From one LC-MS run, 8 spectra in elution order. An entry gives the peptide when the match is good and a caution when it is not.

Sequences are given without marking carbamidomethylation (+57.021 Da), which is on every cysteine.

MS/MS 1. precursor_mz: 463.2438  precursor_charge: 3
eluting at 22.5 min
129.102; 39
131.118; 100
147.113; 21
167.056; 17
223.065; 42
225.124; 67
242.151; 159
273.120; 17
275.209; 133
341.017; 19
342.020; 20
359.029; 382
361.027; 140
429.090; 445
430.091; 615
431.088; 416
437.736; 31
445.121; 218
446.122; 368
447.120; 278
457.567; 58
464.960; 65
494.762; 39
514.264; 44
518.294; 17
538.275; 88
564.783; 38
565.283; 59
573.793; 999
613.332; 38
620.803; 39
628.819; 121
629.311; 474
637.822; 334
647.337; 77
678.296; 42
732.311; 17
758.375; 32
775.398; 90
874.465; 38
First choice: IQASNVQEQDKK
Confidence: 99%
Theoretical neutral mass: 1386.7103 Da | Measured neutral mass: 1386.710 Da
Interpreted peaks:
129.102; 39 [y1-H2O]
131.118; 100 [none]
147.113; 21 [y1]
167.056; 17 [none]
223.065; 42 [none]
225.124; 67 [b2-NH3]
242.151; 159 [b2]
273.120; 17 [int. ASN]
275.209; 133 [y2]
341.017; 19 [none]
342.020; 20 [none]
359.029; 382 [none]
361.027; 140 [none]
429.090; 445 [none]
430.091; 615 [none]
431.088; 416 [none]
437.736; 31 [y7 2+]
445.121; 218 [none]
446.122; 368 [none]
447.120; 278 [none]
457.567; 58 [p-NH3 3+]
464.960; 65 [none]
494.762; 39 [y8 2+]
514.264; 44 [b5]
518.294; 17 [y4]
538.275; 88 [y9 2+]
564.783; 38 [y10-H2O 2+]
565.283; 59 [y10-NH3 2+]
573.793; 999 [y10 2+]
613.332; 38 [b6]
620.803; 39 [none]
628.819; 121 [y11-H2O 2+]
629.311; 474 [y11-NH3 2+]
637.822; 334 [y11 2+]
647.337; 77 [y5]
678.296; 42 [none]
732.311; 17 [none]
758.375; 32 [y6-NH3]
775.398; 90 [y6]
874.465; 38 [y7]

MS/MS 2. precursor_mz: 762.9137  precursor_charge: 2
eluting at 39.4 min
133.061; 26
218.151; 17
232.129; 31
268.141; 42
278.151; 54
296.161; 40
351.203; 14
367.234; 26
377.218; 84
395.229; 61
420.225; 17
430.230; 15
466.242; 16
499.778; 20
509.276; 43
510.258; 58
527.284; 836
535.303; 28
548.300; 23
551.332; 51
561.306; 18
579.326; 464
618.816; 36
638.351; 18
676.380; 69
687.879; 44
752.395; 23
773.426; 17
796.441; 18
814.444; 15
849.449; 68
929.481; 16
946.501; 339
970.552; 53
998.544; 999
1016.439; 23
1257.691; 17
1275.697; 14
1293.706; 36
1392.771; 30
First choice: (pyro)-QRPTLPPPQPPTVN
Confidence: 99%
Theoretical neutral mass: 1523.8096 Da | Measured neutral mass: 1523.813 Da
Interpreted peaks:
133.061; 26 [y1]
218.151; 17 [none]
232.129; 31 [y2]
268.141; 42 [b2]
278.151; 54 [int. PPT-H2O]
296.161; 40 [int. PPT]
351.203; 14 [none]
367.234; 26 [none]
377.218; 84 [none]
395.229; 61 [int. PPTV]
420.225; 17 [int. PPPQ]
430.230; 15 [y4]
466.242; 16 [b4]
499.778; 20 [b9 2+]
509.276; 43 [y5-H2O]
510.258; 58 [y5-NH3]
527.284; 836 [y5]
535.303; 28 [none]
548.300; 23 [b10 2+]
551.332; 51 [a5]
561.306; 18 [none]
579.326; 464 [b5]
618.816; 36 [none]
638.351; 18 [b12-H2O 2+]
676.380; 69 [b6]
687.879; 44 [b13-H2O 2+]
752.395; 23 [y7]
773.426; 17 [b7]
796.441; 18 [none]
814.444; 15 [none]
849.449; 68 [y8]
929.481; 16 [y9-NH3]
946.501; 339 [y9]
970.552; 53 [a9]
998.544; 999 [b9]
1016.439; 23 [none]
1257.691; 17 [y12]
1275.697; 14 [b12-H2O]
1293.706; 36 [b12]
1392.771; 30 [b13]

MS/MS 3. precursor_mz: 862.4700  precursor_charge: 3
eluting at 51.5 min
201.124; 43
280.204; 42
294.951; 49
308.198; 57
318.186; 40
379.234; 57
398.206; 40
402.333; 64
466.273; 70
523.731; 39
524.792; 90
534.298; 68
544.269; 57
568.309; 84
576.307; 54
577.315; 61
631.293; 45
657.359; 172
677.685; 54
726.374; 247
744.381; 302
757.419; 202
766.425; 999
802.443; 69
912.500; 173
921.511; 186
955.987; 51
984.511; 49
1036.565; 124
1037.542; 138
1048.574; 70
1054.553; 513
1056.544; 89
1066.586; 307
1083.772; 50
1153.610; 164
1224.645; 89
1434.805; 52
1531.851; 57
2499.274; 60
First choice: SLASGQLSPAAAPPLASPSVFTSTLSK
Confidence: 90%
Theoretical neutral mass: 2584.3748 Da | Measured neutral mass: 2584.388 Da
Interpreted peaks:
201.124; 43 [b2]
280.204; 42 [none]
294.951; 49 [none]
308.198; 57 [int. PPL]
318.186; 40 [none]
379.234; 57 [int. APPL]
398.206; 40 [b5-H2O]
402.333; 64 [none]
466.273; 70 [none]
523.731; 39 [none]
524.792; 90 [y10-H2O 2+]
534.298; 68 [none]
544.269; 57 [b6]
568.309; 84 [y11-H2O 2+]
576.307; 54 [none]
577.315; 61 [y11 2+]
631.293; 45 [none]
657.359; 172 [b7]
677.685; 54 [none]
726.374; 247 [b8-H2O]
744.381; 302 [b8]
757.419; 202 [y15-H2O 2+]
766.425; 999 [y15 2+]
802.443; 69 [none]
912.500; 173 [y19-H2O 2+]
921.511; 186 [y19 2+]
955.987; 51 [none]
984.511; 49 [none]
1036.565; 124 [none]
1037.542; 138 [b12-NH3]
1048.574; 70 [y10-H2O]
1054.553; 513 [b12]
1056.544; 89 [none]
1066.586; 307 [y10]
1083.772; 50 [none]
1153.610; 164 [y11]
1224.645; 89 [y12]
1434.805; 52 [y14]
1531.851; 57 [y15]
2499.274; 60 [none]

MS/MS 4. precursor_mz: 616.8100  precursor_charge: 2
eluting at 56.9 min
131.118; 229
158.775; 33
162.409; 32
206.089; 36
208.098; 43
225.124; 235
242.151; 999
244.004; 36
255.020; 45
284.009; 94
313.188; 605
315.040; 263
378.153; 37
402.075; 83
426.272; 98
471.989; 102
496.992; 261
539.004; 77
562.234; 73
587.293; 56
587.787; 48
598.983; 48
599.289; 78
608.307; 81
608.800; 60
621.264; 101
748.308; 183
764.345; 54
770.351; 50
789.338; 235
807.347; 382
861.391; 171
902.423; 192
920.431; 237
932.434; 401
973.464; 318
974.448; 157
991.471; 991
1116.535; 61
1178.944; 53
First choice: LQALWNACEK
Confidence: 80%
Measured neutral mass: 1231.605 Da
Interpreted peaks:
131.118; 229 [none]
158.775; 33 [none]
162.409; 32 [none]
206.089; 36 [none]
208.098; 43 [none]
225.124; 235 [b2-NH3]
242.151; 999 [b2]
244.004; 36 [none]
255.020; 45 [none]
284.009; 94 [none]
313.188; 605 [b3]
315.040; 263 [none]
378.153; 37 [none]
402.075; 83 [none]
426.272; 98 [b4]
471.989; 102 [none]
496.992; 261 [none]
539.004; 77 [none]
562.234; 73 [none]
587.293; 56 [none]
587.787; 48 [none]
598.983; 48 [none]
599.289; 78 [none]
608.307; 81 [none]
608.800; 60 [none]
621.264; 101 [y5]
748.308; 183 [none]
764.345; 54 [none]
770.351; 50 [none]
789.338; 235 [y6-H2O]
807.347; 382 [y6]
861.391; 171 [none]
902.423; 192 [y7-H2O]
920.431; 237 [y7]
932.434; 401 [none]
973.464; 318 [y8-H2O]
974.448; 157 [y8-NH3]
991.471; 991 [y8]
1116.535; 61 [none]
1178.944; 53 [none]

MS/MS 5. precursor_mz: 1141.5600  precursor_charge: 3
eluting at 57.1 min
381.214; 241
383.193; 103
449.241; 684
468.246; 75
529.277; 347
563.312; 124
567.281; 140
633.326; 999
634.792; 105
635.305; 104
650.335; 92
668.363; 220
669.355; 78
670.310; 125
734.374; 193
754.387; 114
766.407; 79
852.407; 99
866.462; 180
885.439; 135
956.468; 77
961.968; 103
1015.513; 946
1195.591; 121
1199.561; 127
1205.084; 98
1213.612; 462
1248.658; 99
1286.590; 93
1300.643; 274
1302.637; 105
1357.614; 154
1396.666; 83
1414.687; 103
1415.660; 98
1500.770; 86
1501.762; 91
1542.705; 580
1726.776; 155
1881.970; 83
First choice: VPFGQPGAMADQSAGQPSPVSLSPTPPSTPSPYGL
Confidence: 90%
Theoretical neutral mass: 3421.6500 Da | Measured neutral mass: 3421.658 Da
Interpreted peaks:
381.214; 241 [int. PSPV]
383.193; 103 [int. SPTP]
449.241; 684 [y4]
468.246; 75 [int. PSPVS]
529.277; 347 [b5]
563.312; 124 [none]
567.281; 140 [int. PPSTPS]
633.326; 999 [y6]
634.792; 105 [none]
635.305; 104 [none]
650.335; 92 [none]
668.363; 220 [none]
669.355; 78 [none]
670.310; 125 [none]
734.374; 193 [y7]
754.387; 114 [b8]
766.407; 79 [none]
852.407; 99 [none]
866.462; 180 [none]
885.439; 135 [b9]
956.468; 77 [b10]
961.968; 103 [none]
1015.513; 946 [y10]
1195.591; 121 [y12-H2O]
1199.561; 127 [b12]
1205.084; 98 [none]
1213.612; 462 [y12]
1248.658; 99 [none]
1286.590; 93 [b13]
1300.643; 274 [y13]
1302.637; 105 [none]
1357.614; 154 [b14]
1396.666; 83 [none]
1414.687; 103 [none]
1415.660; 98 [none]
1500.770; 86 [y15]
1501.762; 91 [y15 13C]
1542.705; 580 [b16]
1726.776; 155 [b18]
1881.970; 83 [none]

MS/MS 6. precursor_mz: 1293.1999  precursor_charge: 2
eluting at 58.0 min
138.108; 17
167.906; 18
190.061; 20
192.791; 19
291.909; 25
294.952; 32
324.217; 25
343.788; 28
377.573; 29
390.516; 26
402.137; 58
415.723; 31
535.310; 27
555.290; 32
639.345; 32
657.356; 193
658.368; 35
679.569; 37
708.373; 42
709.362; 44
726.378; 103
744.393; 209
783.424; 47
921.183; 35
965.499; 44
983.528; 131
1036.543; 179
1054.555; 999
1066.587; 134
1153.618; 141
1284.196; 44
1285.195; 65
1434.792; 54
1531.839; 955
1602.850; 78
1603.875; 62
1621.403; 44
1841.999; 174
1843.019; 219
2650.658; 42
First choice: SLASGQLSPAAAPPLASPSVFTSTLSK
Confidence: 90%
Theoretical neutral mass: 2584.3748 Da | Measured neutral mass: 2584.385 Da
Interpreted peaks:
138.108; 17 [none]
167.906; 18 [none]
190.061; 20 [none]
192.791; 19 [none]
291.909; 25 [none]
294.952; 32 [none]
324.217; 25 [none]
343.788; 28 [none]
377.573; 29 [none]
390.516; 26 [none]
402.137; 58 [none]
415.723; 31 [none]
535.310; 27 [y5]
555.290; 32 [none]
639.345; 32 [b7-H2O]
657.356; 193 [b7]
658.368; 35 [none]
679.569; 37 [none]
708.373; 42 [none]
709.362; 44 [none]
726.378; 103 [b8-H2O]
744.393; 209 [b8]
783.424; 47 [y7]
921.183; 35 [none]
965.499; 44 [b11-H2O]
983.528; 131 [b11]
1036.543; 179 [b12-H2O]
1054.555; 999 [b12]
1066.587; 134 [y10]
1153.618; 141 [y11]
1284.196; 44 [p-H2O 2+]
1285.195; 65 [none]
1434.792; 54 [y14]
1531.839; 955 [y15]
1602.850; 78 [y16]
1603.875; 62 [none]
1621.403; 44 [none]
1841.999; 174 [y19]
1843.019; 219 [none]
2650.658; 42 [none]

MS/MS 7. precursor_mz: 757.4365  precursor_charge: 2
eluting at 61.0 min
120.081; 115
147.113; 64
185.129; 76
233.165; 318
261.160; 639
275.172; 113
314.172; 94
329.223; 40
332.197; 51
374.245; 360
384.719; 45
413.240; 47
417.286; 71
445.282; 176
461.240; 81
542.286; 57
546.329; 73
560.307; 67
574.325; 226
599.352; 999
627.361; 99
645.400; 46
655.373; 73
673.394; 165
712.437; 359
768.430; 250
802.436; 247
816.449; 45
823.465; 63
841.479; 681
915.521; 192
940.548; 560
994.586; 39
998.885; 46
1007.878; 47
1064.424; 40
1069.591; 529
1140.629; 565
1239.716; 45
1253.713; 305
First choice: FLLAEVEIPNIQK
Confidence: 99%
Theoretical neutral mass: 1512.8552 Da | Measured neutral mass: 1512.858 Da
Interpreted peaks:
120.081; 115 [imm(F)]
147.113; 64 [y1]
185.129; 76 [int. LA]
233.165; 318 [a2]
261.160; 639 [b2]
275.172; 113 [y2]
314.172; 94 [int. LAE]
329.223; 40 [none]
332.197; 51 [none]
374.245; 360 [b3]
384.719; 45 [none]
413.240; 47 [int. LAEV]
417.286; 71 [a4]
445.282; 176 [b4]
461.240; 81 [none]
542.286; 57 [none]
546.329; 73 [a5]
560.307; 67 [none]
574.325; 226 [b5]
599.352; 999 [y5]
627.361; 99 [y11 2+]
645.400; 46 [a6]
655.373; 73 [none]
673.394; 165 [b6]
712.437; 359 [y6]
768.430; 250 [none]
802.436; 247 [b7]
816.449; 45 [none]
823.465; 63 [y7-H2O]
841.479; 681 [y7]
915.521; 192 [b8]
940.548; 560 [y8]
994.586; 39 [none]
998.885; 46 [none]
1007.878; 47 [none]
1064.424; 40 [none]
1069.591; 529 [y9]
1140.629; 565 [y10]
1239.716; 45 [none]
1253.713; 305 [y11]

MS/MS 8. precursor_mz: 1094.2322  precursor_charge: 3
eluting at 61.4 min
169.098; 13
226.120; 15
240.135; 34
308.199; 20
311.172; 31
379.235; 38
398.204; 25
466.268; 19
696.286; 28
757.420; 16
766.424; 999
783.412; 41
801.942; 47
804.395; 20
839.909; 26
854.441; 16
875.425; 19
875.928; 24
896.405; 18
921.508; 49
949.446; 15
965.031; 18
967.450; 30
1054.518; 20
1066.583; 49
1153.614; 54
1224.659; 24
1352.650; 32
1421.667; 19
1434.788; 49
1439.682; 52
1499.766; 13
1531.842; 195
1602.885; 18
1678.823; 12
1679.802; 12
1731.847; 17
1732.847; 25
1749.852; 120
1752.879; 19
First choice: SYPQGYSLASGQLSPAAAPPLASPSVFTSTLSK
Confidence: 90%
Theoretical neutral mass: 3279.6663 Da | Measured neutral mass: 3279.675 Da
Interpreted peaks:
169.098; 13 [int. PA]
226.120; 15 [int. PQ]
240.135; 34 [int. PAA]
308.199; 20 [int. PPL]
311.172; 31 [int. PAAA]
379.235; 38 [int. APPL]
398.204; 25 [none]
466.268; 19 [int. PPLAS]
696.286; 28 [none]
757.420; 16 [y15-H2O 2+]
766.424; 999 [y15 2+]
783.412; 41 [none]
801.942; 47 [y16 2+]
804.395; 20 [none]
839.909; 26 [none]
854.441; 16 [none]
875.425; 19 [none]
875.928; 24 [none]
896.405; 18 [none]
921.508; 49 [y19 2+]
949.446; 15 [b9-H2O]
965.031; 18 [y20 2+]
967.450; 30 [b9]
1054.518; 20 [none]
1066.583; 49 [y10]
1153.614; 54 [y11]
1224.659; 24 [y12]
1352.650; 32 [b13]
1421.667; 19 [b14-H2O]
1434.788; 49 [y14]
1439.682; 52 [b14]
1499.766; 13 [none]
1531.842; 195 [y15]
1602.885; 18 [y16]
1678.823; 12 [b17]
1679.802; 12 [none]
1731.847; 17 [b18-H2O]
1732.847; 25 [b18-H2O 13C]
1749.852; 120 [b18]
1752.879; 19 [none]

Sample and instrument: The sample derives from Homo sapiens. Fragmentation was done with HCD.